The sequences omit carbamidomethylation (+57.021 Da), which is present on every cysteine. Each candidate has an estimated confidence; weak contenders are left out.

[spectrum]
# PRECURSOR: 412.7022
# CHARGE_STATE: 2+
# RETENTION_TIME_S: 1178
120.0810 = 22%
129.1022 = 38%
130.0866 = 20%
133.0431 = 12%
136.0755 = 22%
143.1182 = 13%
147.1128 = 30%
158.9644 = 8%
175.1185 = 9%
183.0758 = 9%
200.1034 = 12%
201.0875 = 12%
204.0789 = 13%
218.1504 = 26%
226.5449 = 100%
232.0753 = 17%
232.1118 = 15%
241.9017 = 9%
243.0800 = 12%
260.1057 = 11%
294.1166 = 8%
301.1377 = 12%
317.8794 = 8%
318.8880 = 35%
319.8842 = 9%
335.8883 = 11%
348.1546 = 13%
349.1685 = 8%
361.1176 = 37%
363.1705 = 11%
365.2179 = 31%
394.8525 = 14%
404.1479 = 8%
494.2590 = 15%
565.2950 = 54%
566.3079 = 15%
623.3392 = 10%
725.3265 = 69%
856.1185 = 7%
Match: VCAEFAK (very strong)
Modifications: only the fixed ones; Elemental formula: C36H57N9O11S; Mass error: +0.0 ppm; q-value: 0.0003; Protein: tripeptidyl-peptidase II (FOMPIDRAFT_1051112, S8E120); Protein positions: 394-400; Order taken from the database: none
Fragment annotation: imm F (120.0810); y1-18 (129.1022); y1-17 (130.0866); imm C(cam) (133.0431); y1 (147.1128); y2 (218.1504); a2 (232.1118); b2 (260.1057); int. AEF (348.1546); int. CAE (361.1176); y6^2 (363.1705); y3 (365.2179); y4 (494.2590); y5 (565.2950); y6 (725.3265)

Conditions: organism=Fomitopsis pinicola. The enzyme used for digestion was trypsin. MS instrument: Orbitrap Exploris 480.